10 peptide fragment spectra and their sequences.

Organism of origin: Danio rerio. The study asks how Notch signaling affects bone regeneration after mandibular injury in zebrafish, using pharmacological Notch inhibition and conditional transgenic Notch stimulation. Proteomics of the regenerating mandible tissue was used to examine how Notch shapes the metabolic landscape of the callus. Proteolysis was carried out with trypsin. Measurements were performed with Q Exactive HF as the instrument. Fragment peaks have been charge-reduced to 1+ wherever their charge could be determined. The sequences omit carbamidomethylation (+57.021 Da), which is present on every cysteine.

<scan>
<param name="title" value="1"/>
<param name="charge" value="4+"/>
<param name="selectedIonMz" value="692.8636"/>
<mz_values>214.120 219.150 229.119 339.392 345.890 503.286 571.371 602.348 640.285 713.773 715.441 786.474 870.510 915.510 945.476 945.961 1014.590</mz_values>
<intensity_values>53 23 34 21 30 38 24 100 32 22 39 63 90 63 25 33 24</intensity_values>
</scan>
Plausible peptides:
- NVSTSTDAASVVHGTDLVVEAIVENLK | fairly confident, 90%
Monoisotopic mass: 2767.4240 Da
Intensity explained: 58%
Backbone bonds with an ion: 7 of 26
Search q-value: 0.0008
Explained peaks:
m/z 503.286: y4
m/z 602.348: y5
m/z 715.441: y6
m/z 786.474: y7
m/z 915.510: y8
m/z 1014.590: y9
m/z 214.120: b2
m/z 229.119: internal DL

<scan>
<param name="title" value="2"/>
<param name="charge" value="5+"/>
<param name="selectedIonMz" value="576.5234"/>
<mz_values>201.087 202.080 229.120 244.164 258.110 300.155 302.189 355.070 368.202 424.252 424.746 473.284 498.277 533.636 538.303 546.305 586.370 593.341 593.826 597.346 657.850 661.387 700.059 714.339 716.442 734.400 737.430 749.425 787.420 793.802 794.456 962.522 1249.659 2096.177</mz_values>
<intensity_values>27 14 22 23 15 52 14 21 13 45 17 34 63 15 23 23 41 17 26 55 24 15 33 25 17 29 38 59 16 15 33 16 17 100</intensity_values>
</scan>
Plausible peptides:
- DALAEGLLDLLRPAVQQLDLHVHSVR | fairly confident, 90%
Monoisotopic mass: 2877.5825 Da
Intensity explained: 56%
Backbone bonds with an ion: 10 of 25
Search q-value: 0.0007
Explained peaks:
m/z 498.277: y4
m/z 597.346: y5
m/z 734.400: y6
m/z 424.252: y7^2
m/z 962.522: y8
m/z 538.303: y9^2
m/z 533.636: y14^3
m/z 2096.177: y18
m/z 793.802: y21^3
m/z 300.155: b3
m/z 794.456: b22^3
m/z 593.826: y10-17^2
m/z 657.850: y11-17^2
m/z 201.087: internal AE
m/z 229.120: internal LD
m/z 258.110: internal AEG

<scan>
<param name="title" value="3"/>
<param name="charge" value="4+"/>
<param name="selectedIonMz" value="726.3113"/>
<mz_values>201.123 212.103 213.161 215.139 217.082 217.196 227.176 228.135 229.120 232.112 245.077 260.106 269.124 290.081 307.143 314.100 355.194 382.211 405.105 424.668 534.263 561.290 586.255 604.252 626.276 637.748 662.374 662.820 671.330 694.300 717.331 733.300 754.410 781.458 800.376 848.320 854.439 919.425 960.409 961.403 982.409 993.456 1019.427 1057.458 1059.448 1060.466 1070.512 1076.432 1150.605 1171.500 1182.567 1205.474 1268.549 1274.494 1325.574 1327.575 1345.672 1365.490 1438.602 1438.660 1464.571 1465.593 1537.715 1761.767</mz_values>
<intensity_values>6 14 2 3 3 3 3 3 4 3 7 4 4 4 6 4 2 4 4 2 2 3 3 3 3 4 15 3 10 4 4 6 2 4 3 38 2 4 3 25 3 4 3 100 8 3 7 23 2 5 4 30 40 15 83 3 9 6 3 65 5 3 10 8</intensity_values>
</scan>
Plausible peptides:
- GRTCEEDIDECVIGPNPCEHGGLCK | confident, 99%
Monoisotopic mass: 2901.2150 Da
Intensity explained: 80%
Backbone bonds with an ion: 17 of 24
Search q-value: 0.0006
Explained peaks:
m/z 307.143: y2
m/z 534.263: y5
m/z 671.330: y6
m/z 800.376: y7
m/z 960.409: y8
m/z 1057.458: y9
m/z 1171.500: y10
m/z 586.255: y10^2
m/z 1268.549: y11
m/z 1325.574: y12
m/z 1438.660: y13
m/z 1537.715: y14
m/z 604.252: b5
m/z 733.300: b6
m/z 848.320: b7
m/z 424.668: b7^2
m/z 961.403: b8
m/z 1076.432: b9
m/z 1205.474: b10
m/z 1365.490: b11
m/z 1464.571: b12
m/z 626.276: y11-17^2
m/z 201.123: internal DI-28
m/z 212.103: internal PN
m/z 213.161: internal VI
m/z 217.082: internal ED-28
m/z 228.135: internal GGL
m/z 229.120: internal DI
m/z 232.112: internal CV-28
m/z 245.077: internal ED
m/z 260.106: internal CV
m/z 269.124: internal GPN
m/z 290.081: internal CE
m/z 382.211: internal IGPN
m/z 405.105: internal DEC

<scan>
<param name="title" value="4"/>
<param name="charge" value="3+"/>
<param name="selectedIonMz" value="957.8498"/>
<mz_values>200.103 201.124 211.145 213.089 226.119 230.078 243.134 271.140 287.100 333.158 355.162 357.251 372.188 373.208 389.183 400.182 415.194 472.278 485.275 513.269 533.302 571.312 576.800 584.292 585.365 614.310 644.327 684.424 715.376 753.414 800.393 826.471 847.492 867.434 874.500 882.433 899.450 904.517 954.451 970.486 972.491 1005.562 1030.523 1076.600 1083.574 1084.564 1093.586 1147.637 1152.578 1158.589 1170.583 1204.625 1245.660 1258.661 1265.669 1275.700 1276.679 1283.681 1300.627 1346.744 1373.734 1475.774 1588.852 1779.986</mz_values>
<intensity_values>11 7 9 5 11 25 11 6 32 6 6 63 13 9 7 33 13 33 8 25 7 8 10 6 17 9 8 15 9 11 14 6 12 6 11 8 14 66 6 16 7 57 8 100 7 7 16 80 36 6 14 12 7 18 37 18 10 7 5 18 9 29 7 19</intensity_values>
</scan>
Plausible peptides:
- NDGLLTADVALSLLEAQAATGYVIDPIK | confident, 99%
Monoisotopic mass: 2870.5277 Da
Intensity explained: 77%
Backbone bonds with an ion: 22 of 27
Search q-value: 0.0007
Explained peaks:
m/z 357.251: y3
m/z 472.278: y4
m/z 585.365: y5
m/z 684.424: y6
m/z 847.492: y7
m/z 904.517: y8
m/z 1005.562: y9
m/z 1076.600: y10
m/z 1147.637: y11
m/z 1275.700: y12
m/z 1346.744: y13
m/z 1475.774: y14
m/z 1588.852: y15
m/z 230.078: b2
m/z 287.100: b3
m/z 400.182: b4
m/z 513.269: b5
m/z 614.310: b6
m/z 800.393: b8
m/z 899.450: b9
m/z 970.486: b10
m/z 1083.574: b11
m/z 1283.681: b13
m/z 1258.661: y12-17
m/z 882.433: b9-17
m/z 1152.578: b12-18
m/z 1265.669: b13-18
m/z 372.188: a4
m/z 485.275: a5
m/z 200.103: internal AQ
m/z 201.124: internal LS
m/z 211.145: internal PI
m/z 213.089: internal DP
m/z 243.134: internal LE
m/z 271.140: internal AQA

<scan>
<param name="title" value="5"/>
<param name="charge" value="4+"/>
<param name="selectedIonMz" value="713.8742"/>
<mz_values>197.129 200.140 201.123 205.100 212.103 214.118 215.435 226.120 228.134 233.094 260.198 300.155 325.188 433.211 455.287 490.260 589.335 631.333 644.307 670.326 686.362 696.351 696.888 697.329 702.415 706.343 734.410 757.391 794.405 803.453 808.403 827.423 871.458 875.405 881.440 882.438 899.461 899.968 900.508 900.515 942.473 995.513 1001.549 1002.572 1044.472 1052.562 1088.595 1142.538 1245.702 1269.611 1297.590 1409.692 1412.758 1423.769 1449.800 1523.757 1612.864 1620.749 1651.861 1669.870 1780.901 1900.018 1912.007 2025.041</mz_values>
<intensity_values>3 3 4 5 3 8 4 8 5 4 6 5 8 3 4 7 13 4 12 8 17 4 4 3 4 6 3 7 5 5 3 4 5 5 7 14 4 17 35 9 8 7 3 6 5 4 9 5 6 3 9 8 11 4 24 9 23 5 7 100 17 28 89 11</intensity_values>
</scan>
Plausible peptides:
- MTISPNLANLQPEALWYRDEHLLK | fairly confident, 90%
Monoisotopic mass: 2851.4691 Da
Intensity explained: 30%
Backbone bonds with an ion: 10 of 23
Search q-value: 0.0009
Explained peaks:
m/z 260.198: y2
m/z 1669.870: y13
m/z 899.461: y14^2
m/z 2025.041: y16
m/z 233.094: b2
m/z 433.211: b4
m/z 644.307: b6
m/z 757.391: b7
m/z 942.473: b9
m/z 1409.692: b13
m/z 1651.861: y13-18
m/z 1780.901: y14-17
m/z 205.100: a2
m/z 325.188: internal PNL

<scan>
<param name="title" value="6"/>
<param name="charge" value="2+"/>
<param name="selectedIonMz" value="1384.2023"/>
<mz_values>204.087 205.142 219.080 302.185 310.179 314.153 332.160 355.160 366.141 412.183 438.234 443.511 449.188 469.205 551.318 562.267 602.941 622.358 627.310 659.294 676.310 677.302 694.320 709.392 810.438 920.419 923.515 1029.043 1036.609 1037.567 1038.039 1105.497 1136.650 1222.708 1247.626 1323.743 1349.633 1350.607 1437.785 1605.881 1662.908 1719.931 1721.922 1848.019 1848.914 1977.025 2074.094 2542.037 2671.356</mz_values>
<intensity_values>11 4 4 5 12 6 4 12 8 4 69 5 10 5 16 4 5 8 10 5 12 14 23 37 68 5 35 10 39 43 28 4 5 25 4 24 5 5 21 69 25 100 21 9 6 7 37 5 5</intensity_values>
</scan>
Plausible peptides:
- ISMFTNPEQGGPANTSVLLTSAIGAYK | confident, 99%
Monoisotopic mass: 2766.3898 Da
Intensity explained: 79%
Backbone bonds with an ion: 18 of 26
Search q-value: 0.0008
Explained peaks:
m/z 310.179: y2
m/z 438.234: y4
m/z 551.318: y5
m/z 622.358: y6
m/z 709.392: y7
m/z 810.438: y8
m/z 923.515: y9
m/z 1036.609: y10
m/z 1222.708: y12
m/z 1323.743: y13
m/z 1437.785: y14
m/z 1605.881: y16
m/z 1662.908: y17
m/z 1719.931: y18
m/z 1848.019: y19
m/z 1977.025: y20
m/z 2074.094: y21
m/z 332.160: b3
m/z 694.320: b6
m/z 920.419: b8
m/z 1105.497: b10
m/z 1029.043: y21-17^2
m/z 314.153: b3-18
m/z 562.267: b5-18
m/z 676.310: b6-18
m/z 677.302: b6-17
m/z 219.080: internal SM
m/z 355.160: internal PEQ
m/z 412.183: internal PEQG
m/z 469.205: internal NPEQ

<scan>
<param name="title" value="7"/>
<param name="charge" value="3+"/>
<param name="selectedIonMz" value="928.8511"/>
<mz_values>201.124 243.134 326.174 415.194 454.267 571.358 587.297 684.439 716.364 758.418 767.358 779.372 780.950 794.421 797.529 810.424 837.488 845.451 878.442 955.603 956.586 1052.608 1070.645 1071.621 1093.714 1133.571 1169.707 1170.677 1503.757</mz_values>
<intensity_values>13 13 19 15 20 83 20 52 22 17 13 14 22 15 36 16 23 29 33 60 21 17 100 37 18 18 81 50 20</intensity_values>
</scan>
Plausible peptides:
- KPEVPFFGPLFDGAIVDGTILPTVVR | fairly confident, 90%
Monoisotopic mass: 2783.5262 Da
Intensity explained: 48%
Backbone bonds with an ion: 8 of 25
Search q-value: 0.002
Explained peaks:
m/z 571.358: y5
m/z 684.439: y6
m/z 797.529: y7
m/z 955.603: y9
m/z 1169.707: y11
m/z 454.267: b4
m/z 845.451: b7
m/z 716.364: b13^2
m/z 1052.608: y10-18
m/z 201.124: internal TV
m/z 326.174: internal PEV

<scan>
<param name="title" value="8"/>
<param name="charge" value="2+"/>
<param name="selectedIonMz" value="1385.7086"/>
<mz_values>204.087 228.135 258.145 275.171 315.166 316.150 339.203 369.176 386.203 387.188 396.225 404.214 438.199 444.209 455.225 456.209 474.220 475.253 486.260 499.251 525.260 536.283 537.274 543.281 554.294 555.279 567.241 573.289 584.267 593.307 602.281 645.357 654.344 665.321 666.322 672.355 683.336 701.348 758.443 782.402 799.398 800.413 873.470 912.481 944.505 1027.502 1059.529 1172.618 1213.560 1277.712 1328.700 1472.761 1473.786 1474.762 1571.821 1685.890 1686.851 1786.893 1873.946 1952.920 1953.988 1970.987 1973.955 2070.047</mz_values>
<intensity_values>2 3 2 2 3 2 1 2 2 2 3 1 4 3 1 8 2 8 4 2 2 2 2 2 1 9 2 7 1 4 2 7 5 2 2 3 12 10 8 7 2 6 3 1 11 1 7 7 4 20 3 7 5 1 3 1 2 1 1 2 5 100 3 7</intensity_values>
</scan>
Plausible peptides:
- VQSVESAVPSTNVSGGVIDADLGIAEQK | confident, 99%
Monoisotopic mass: 2769.4032 Da
Intensity explained: 69%
Backbone bonds with an ion: 20 of 27
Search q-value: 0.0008
Explained peaks:
m/z 275.171: y2
m/z 404.214: y3
m/z 475.253: y4
m/z 645.357: y6
m/z 758.443: y7
m/z 873.470: y8
m/z 944.505: y9
m/z 1059.529: y10
m/z 1172.618: y11
m/z 1328.700: y13
m/z 1472.761: y15
m/z 1571.821: y16
m/z 1685.890: y17
m/z 1786.893: y18
m/z 1873.946: y19
m/z 1970.987: y20
m/z 2070.047: y21
m/z 228.135: b2
m/z 315.166: b3
m/z 543.281: b5
m/z 701.348: b7
m/z 800.413: b8
m/z 258.145: y2-17
m/z 386.203: y3-18
m/z 387.188: y3-17
m/z 1953.988: y20-17
m/z 396.225: b4-18
m/z 525.260: b5-18
m/z 683.336: b7-18
m/z 782.402: b8-18
m/z 316.150: internal SVE
m/z 444.209: internal QSVE
m/z 499.251: internal PSTNV

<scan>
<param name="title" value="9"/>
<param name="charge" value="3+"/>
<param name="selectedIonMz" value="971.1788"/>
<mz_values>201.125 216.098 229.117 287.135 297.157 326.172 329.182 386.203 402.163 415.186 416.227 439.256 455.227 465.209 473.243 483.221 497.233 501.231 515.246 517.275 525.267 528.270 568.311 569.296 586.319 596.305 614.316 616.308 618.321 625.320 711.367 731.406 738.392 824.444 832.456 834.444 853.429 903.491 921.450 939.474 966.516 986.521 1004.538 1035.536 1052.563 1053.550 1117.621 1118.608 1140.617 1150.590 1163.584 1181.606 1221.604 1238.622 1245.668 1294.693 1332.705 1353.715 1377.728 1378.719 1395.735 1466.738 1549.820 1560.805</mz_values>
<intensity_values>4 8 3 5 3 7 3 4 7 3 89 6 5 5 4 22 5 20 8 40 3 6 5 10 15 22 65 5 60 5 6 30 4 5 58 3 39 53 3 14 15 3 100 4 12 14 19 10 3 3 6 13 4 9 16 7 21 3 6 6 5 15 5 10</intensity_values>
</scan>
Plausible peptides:
- VGSAADIPLDIGELDLSQLTATLTTPSGR | confident, 98%
Monoisotopic mass: 2910.5186 Da
Intensity explained: 78%
Backbone bonds with an ion: 20 of 28
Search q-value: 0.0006
Explained peaks:
m/z 416.227: y4
m/z 517.275: y5
m/z 618.321: y6
m/z 731.406: y7
m/z 832.456: y8
m/z 903.491: y9
m/z 1004.538: y10
m/z 1117.621: y11
m/z 1245.668: y12
m/z 1332.705: y13
m/z 1560.805: y15
m/z 386.203: b5
m/z 501.231: b6
m/z 614.316: b7
m/z 711.367: b8
m/z 824.444: b9
m/z 939.474: b10
m/z 1052.563: b11
m/z 1238.622: b13
m/z 1466.738: b15
m/z 986.521: y10-18
m/z 1035.536: y20-18^2
m/z 1140.617: y22-18^2
m/z 297.157: b4-18
m/z 483.221: b6-18
m/z 596.305: b7-18
m/z 586.319: a7
m/z 201.125: internal LS
m/z 216.098: internal SQ
m/z 229.117: internal DI
m/z 287.135: internal GSAA
m/z 326.172: internal DIP
m/z 329.182: internal LSQ
m/z 415.186: internal DIGE
m/z 439.256: internal DIPL
m/z 625.320: internal PLDIGE

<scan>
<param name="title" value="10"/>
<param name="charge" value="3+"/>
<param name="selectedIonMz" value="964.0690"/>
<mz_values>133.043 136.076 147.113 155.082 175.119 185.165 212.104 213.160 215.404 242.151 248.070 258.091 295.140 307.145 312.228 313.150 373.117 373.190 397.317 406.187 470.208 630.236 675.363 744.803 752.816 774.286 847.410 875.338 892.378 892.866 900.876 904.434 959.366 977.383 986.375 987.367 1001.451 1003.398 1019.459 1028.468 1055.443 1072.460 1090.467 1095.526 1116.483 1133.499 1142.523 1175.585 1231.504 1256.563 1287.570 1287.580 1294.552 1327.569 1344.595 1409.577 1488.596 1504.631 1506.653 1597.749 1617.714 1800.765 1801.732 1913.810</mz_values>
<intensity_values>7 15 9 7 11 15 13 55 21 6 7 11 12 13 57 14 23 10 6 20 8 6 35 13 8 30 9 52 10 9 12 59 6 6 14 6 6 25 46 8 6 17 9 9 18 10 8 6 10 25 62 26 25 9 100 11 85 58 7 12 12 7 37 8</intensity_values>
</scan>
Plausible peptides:
- SCSCNPLGTLPGGTPCDIQTGSCYCK | confident, 99%
Monoisotopic mass: 2889.1860 Da
Intensity explained: 33%
Backbone bonds with an ion: 13 of 25
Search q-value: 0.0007
Explained peaks:
m/z 147.113: y1
m/z 307.145: y2
m/z 470.208: y3
m/z 630.236: y4
m/z 774.286: y6
m/z 875.338: y7
m/z 1003.398: y8
m/z 1116.483: y9
m/z 1231.504: y10
m/z 1488.596: y12
m/z 744.803: y12^2
m/z 900.876: y16^2
m/z 1913.810: y17
m/z 248.070: b2
m/z 977.383: b9
m/z 1090.467: b10
m/z 986.375: y8-17
m/z 959.366: b9-18
m/z 1072.460: b10-18
m/z 212.104: internal PGG
m/z 313.150: internal PGGT
m/z 373.117: internal PCD
m/z 133.043: immonium C(cam)
m/z 136.076: immonium Y